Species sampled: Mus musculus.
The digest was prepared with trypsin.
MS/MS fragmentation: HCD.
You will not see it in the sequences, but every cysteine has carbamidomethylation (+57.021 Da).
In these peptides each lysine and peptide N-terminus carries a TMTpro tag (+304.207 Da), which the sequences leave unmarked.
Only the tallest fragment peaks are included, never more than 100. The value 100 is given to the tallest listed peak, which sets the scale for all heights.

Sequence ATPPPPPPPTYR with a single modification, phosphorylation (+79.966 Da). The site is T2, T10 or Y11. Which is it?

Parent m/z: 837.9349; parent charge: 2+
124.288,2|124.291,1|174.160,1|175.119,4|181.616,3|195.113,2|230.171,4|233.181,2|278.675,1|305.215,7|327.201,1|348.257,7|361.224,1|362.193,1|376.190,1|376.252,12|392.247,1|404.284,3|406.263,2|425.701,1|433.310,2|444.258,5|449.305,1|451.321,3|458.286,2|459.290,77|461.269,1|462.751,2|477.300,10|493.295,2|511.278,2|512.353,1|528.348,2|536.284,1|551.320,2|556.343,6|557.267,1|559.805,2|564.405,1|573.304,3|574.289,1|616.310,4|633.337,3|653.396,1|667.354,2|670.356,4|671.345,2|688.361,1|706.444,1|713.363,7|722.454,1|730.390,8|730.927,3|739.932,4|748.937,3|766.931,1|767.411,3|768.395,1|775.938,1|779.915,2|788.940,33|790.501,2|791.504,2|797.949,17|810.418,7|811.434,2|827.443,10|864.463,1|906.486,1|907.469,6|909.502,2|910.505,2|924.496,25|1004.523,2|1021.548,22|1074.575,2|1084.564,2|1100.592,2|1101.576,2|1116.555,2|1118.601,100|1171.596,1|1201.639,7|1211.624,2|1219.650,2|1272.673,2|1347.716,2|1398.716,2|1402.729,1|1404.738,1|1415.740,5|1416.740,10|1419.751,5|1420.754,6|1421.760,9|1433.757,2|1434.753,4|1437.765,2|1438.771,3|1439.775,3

So it is T2: AT[+79.9663]PPPPPPPTYR. y8 at 924.496, y9 at 1021.548 and y10 at 1118.601: consistent with T2, not with T10. Agreement with y8 at 924.496, y9 at 1021.548 and y10 at 1118.601 is found for T2 but not for Y11.

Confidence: very strong, 99%
Fragment annotation:
175.119 y1
195.113 int PP
305.215 tag ion
348.257 a1
376.252 b1
459.290 b2-H3PO4
462.751 y8²⁺
511.278 y9²⁺
536.284 y4
556.343 b3-H3PO4
557.267 b2
559.805 y10²⁺
616.310 y5-NH3
633.337 y5
653.396 b4-H3PO4
713.363 y6-NH3
730.390 y6
788.940 precursor-H3PO4²⁺
810.418 y7-NH3
827.443 y7
906.486 y8-H2O
907.469 y8-NH3
924.496 y8
1004.523 y9-NH3
1021.548 y9
1100.592 y10-H2O
1101.576 y10-NH3
1118.601 y10
1201.639 y11-H3PO4